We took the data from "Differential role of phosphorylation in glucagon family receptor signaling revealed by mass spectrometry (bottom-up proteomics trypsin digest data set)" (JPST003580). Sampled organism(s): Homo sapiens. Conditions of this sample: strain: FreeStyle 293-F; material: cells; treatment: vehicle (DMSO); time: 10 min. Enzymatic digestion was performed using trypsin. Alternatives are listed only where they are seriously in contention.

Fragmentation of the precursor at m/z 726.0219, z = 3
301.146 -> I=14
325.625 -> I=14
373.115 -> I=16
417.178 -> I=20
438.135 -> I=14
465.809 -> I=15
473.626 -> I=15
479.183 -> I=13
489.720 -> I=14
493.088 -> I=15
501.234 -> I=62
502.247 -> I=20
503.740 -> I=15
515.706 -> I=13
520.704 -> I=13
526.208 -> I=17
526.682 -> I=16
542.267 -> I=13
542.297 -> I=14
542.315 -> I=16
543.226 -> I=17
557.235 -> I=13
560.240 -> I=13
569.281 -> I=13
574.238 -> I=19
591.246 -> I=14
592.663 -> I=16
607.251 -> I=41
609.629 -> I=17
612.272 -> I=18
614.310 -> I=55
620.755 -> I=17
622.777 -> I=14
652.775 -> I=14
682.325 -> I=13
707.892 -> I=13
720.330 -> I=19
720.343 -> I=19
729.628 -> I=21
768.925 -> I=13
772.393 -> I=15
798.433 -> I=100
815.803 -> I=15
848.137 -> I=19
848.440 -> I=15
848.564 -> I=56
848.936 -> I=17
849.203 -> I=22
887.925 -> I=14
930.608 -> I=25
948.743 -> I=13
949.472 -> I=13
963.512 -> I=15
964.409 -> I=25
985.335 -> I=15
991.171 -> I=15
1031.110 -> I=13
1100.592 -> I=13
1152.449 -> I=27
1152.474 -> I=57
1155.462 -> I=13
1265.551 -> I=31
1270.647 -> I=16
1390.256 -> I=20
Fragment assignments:
607.251	y5
720.343	y6
964.409	y8
1152.474	y10
1265.551	y11
501.234	b4
614.310	b5
798.433	b7
417.178	int. LGMD
Top candidate: [+57.0215]-SLQDIIAILGMDELSEEDK
Confidence: 40%
Observed mass: 2175.044 Da